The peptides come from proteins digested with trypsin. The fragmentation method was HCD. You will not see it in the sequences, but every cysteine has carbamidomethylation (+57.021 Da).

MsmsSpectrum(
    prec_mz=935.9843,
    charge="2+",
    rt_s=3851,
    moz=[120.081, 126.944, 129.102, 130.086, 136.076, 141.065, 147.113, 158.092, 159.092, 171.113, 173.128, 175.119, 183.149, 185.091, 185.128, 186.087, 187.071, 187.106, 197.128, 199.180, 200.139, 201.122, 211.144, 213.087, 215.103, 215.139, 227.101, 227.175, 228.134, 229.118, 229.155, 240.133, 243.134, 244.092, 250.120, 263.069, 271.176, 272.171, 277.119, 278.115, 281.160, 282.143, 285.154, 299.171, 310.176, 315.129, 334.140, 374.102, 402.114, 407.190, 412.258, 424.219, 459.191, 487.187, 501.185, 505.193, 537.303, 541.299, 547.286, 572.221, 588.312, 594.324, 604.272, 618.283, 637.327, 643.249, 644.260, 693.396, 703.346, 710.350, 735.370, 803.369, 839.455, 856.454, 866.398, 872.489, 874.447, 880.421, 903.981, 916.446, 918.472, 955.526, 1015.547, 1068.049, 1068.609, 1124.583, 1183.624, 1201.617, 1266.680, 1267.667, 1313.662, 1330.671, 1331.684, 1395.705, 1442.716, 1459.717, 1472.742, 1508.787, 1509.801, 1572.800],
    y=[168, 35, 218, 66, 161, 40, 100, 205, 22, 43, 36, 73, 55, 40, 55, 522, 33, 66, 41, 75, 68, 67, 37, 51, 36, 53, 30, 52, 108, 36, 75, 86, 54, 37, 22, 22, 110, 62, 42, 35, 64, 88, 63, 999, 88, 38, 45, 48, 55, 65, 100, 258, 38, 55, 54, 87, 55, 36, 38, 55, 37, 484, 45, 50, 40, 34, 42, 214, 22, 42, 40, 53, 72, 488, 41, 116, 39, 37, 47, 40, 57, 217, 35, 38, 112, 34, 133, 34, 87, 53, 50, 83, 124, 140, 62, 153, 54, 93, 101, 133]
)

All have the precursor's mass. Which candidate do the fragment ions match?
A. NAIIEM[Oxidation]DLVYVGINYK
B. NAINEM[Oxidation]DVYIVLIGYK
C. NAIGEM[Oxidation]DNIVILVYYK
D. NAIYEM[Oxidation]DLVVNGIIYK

Answer: A

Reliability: near certain, 99%
Identified fragments:
129.102: y1-H2O
130.086: y1-NH3
136.076: immonium Y
147.113: y1
158.092: a2
171.113: internal-GI
185.128: internal-AI
186.087: b2
199.180: internal-II-CO
200.139: internal-IN-CO
201.122: internal-DL-CO
215.139: internal-IE-CO
227.175: internal-II
228.134: internal-IN
229.118: internal-DL
243.134: internal-IE
250.120: internal-NY-CO
263.069: internal-M[Oxidation]D
271.176: a3
278.115: internal-NY
281.160: b3-H2O
282.143: b3-NH3
285.154: internal-GIN
299.171: b3
310.176: y2
407.190: y3-NH3
412.258: b4
424.219: y3
505.193: internal-IEM[Oxidation]D
537.303: y4
541.299: b5
594.324: y5
693.396: y6
803.369: b7
856.454: y7
903.981: prec-CH4SO 2+
916.446: b8
955.526: y8
1068.609: y9
1183.624: y10
1266.680: y11-CH4SO
1330.671: y11
1331.684: y11 13C
1459.717: y12
1572.800: y13